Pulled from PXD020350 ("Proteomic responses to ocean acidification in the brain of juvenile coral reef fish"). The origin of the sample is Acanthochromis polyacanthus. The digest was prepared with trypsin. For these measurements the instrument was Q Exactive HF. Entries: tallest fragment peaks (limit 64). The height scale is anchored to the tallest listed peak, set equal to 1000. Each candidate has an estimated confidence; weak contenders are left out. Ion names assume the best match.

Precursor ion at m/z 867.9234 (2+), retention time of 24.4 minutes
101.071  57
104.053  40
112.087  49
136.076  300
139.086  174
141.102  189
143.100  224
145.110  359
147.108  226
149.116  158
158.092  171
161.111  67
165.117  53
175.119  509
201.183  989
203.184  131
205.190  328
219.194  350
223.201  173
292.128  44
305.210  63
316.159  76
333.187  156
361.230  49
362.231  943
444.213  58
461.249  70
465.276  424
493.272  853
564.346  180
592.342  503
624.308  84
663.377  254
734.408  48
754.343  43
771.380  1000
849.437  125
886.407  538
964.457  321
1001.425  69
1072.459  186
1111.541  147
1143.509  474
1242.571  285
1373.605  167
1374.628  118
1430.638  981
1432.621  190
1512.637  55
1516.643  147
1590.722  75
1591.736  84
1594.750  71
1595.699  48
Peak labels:
771.380,y6
362.231,b1
493.272,b2
886.407,y7
175.119,y1
592.342,b3
1143.509,y10
465.276,a2
964.457,b7
136.076,imm. Y
1242.571,y11
663.377,b4
1072.459,y9
564.346,a3
158.092,y1-NH3
1373.605,y12
333.187,y3
1111.541,b8
849.437,b6
624.308,y5
316.159,y3-NH3
461.249,y4
1001.425,y8
305.210,tag ion
444.213,y4-NH3
101.071,imm. Q
112.087,imm. R-NH3
734.408,b5
292.128,YQ internal
754.343,y6-NH3
104.053,imm. M
Best candidate: [iTRAQ8plex]-GMVAADDFYQGTR, probability 0.99
Modifications: an iTRAQ 8-plex tag on the N-terminus | Precursor error: -1.6 ppm | Matched intensity: 61% | Bonds covered: 11 of 12 | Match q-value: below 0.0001 | Precursor neutral mass: 1733.832 Da